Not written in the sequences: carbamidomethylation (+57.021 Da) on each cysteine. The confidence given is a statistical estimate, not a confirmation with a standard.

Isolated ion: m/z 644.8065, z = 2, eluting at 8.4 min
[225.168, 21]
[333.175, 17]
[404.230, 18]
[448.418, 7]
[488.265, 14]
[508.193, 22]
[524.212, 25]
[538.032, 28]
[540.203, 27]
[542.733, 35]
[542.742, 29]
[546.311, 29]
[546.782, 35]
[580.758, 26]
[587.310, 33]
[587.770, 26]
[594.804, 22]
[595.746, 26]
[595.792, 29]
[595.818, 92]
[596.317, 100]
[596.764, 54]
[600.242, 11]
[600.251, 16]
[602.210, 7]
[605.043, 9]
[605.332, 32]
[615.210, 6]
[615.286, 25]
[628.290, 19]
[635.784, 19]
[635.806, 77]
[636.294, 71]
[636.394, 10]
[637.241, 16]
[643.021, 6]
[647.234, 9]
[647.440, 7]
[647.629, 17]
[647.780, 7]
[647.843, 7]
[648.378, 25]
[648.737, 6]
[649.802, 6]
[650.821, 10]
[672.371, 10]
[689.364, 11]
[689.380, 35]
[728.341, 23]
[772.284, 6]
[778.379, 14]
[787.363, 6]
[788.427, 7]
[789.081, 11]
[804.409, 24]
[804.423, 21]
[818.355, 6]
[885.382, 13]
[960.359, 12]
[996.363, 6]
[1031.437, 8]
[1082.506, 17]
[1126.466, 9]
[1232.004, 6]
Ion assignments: y3 at 404.230, y5 at 689.364, y6 at 804.409, y7 2+ at 524.212, y8 2+ at 580.758, b4 at 600.242, b6 at 885.382, y6-NH3 at 787.363, precursor-H3PO4 2+ at 595.818, precursor-H2O 2+ at 635.806, precursor-NH3 2+ at 636.294, precursor-H3PO4 2+ M+1 at 596.317
Sequence: KIY(ph)DREQTR
Conf.: near certain
Next best: nothing close
Modifications: phosphorylation on Y3; Elemental formula: C51H86N17O20P; Calculated monoisotopic mass: 1287.5973 Da; Precursor error: +0.9 ppm; Bond coverage: 5 of 8; Taxon: Homo sapiens

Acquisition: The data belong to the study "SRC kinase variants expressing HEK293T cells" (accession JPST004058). Sample source (organism): Homo sapiens. Recorded for this sample: strain: HEK293T; material: cell lysate; extract: TiO2 phosphopeptide enrichment. Proteolysis was carried out with trypsin.